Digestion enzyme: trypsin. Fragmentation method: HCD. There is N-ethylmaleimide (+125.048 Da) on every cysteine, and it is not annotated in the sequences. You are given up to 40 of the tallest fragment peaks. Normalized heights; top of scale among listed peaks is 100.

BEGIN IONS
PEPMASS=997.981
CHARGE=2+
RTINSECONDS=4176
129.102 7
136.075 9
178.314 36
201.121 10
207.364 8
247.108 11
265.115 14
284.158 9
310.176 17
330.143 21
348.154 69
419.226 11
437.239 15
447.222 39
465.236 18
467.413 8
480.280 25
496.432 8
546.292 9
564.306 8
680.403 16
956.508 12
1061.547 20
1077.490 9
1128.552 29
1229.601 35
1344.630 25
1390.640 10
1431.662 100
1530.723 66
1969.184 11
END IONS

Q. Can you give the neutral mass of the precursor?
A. Applying (m/z − 1.00728) × 2 yields 1993.947 Da.

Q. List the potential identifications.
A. YTTVVSDTGDFESIAVYK 99%

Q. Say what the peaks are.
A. 129.102 [y1-H2O] | 136.075 [immonium Y] | 201.121 [internal TV] | 247.108 [b2-H2O] | 265.115 [b2] | 310.176 [y2] | 348.154 [b3-H2O] | 437.239 [a4] | 447.222 [b4-H2O] | 465.236 [b4] | 480.280 [y4] | 546.292 [b5-H2O] | 564.306 [b5] | 680.403 [y6] | 956.508 [y8] | 1128.552 [y10] | 1229.601 [y11] | 1344.630 [y12] | 1431.662 [y13] | 1530.723 [y14]

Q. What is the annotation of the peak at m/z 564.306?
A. Assignment for m/z 564.306: b5, i.e. the first 5 residues (YTTVV), charge 1+.

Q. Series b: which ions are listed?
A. b2, b4 and b5.

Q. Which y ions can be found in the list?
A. y2, y4, y6, y8, y10, y11, y12, y13 and y14.